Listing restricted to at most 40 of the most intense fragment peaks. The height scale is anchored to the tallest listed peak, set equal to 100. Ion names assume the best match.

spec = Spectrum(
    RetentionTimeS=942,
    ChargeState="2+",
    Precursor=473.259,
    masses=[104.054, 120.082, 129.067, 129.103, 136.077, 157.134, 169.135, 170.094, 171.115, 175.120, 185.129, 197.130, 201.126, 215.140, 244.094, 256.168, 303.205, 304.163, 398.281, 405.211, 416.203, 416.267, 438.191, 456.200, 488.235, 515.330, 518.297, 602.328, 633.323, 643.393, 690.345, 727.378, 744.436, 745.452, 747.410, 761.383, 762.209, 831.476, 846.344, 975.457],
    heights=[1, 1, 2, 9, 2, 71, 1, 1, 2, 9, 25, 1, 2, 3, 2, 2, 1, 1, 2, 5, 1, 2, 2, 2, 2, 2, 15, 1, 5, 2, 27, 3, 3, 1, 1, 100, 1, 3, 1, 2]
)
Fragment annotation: y1 at 175.120, y2 at 304.163, y3 at 405.211, y4 at 518.297, y5 at 633.323, y6 at 690.345, y7 at 761.383, b2 at 185.129, b3 at 256.168, a2 at 157.134, int. AG at 129.067, int. LT-H2O at 197.130, int. LT at 215.140, int. AGD at 244.094
Best hit: AIAGDLTER, 0.90
Modifications: none | Formula: C39H68N12O15 | Monoisotopic mass: 944.4927 Da | Explained intensity: 84% | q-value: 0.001 | Residues the ladder does not order: A1-I2

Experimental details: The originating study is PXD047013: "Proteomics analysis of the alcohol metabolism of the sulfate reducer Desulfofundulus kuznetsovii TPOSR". The analysed material came from Desulfofundulus sp. TPOSR. The study asks which enzymes a newly isolated thermophilic sulfate reducer uses to oxidise methanol, since its methyl transferase operon is incomplete. Cells were grown with sulfate and methanol, ethanol or lactate as electron donor, in medium with or without cobalt and vitamin B12, and whole-cell proteomes were compared by label-free quantification. Sample details: strain: TPOSR (DSM 110707); genome: GCF_011393055.1; material: cells; treatment: methanol (20 mM) as electron donor; time: mid-exponential phase. Proteins were digested with trypsin. For these measurements the instrument was Orbitrap Exploris 480 and fragmentation was done by HCD.